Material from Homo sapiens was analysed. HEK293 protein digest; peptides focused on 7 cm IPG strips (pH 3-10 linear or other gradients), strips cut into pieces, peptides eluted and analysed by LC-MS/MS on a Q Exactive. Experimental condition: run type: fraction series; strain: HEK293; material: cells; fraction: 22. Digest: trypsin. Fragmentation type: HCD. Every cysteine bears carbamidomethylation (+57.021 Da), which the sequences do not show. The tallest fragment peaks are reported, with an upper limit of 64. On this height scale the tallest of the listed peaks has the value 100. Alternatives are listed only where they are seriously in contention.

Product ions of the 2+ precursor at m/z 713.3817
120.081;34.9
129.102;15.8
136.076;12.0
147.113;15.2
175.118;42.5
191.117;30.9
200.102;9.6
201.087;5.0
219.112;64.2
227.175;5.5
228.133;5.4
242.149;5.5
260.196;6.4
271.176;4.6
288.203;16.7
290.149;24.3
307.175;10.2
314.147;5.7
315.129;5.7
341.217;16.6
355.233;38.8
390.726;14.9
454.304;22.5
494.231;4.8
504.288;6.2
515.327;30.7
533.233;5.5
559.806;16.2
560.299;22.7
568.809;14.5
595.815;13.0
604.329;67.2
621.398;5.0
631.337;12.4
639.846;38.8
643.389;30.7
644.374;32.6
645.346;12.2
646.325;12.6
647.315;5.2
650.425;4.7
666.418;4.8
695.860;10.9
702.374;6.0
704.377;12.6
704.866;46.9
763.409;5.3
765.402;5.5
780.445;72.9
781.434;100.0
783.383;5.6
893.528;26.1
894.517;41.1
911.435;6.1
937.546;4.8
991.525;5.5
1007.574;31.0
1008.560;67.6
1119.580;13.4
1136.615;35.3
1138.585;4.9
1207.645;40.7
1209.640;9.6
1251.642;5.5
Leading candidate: FAAQN[Deamidated]LHQNLIR
Assignment confidence: medium
Next best: FAAQ[Deamidated]NLHQNLIR (very low)
Same sequence; the site is what is uncertain.
Taxon: Homo sapiens
Fragment matches under the best match:
780.445	y6
1008.560	y8
604.329	y10++
219.112	b2
704.866	parent-NH3++
175.118	y1
1207.645	y10
639.846	y11++
1136.615	y9
120.081	immonium F
191.117	a2
515.327	y4
643.389	y5
893.528	y7
290.149	b3
560.299	y9-NH3++
288.203	y2
341.217	int. NLI
390.726	y6++
568.809	y9++
1119.580	y9-NH3
595.815	y10-NH3++
646.325	b6
704.377	parent-H2O++
631.337	y11-NH3++
200.102	int. AQ
911.435	b8
315.129	int. AQN[Deamidated]
783.383	b7
227.175	int. LI
533.233	b5
1251.642	b11
991.525	y8-NH3
228.133	int. NL
763.409	y6-NH3
494.231	int. QN[Deamidated]LH
271.176	y2-NH3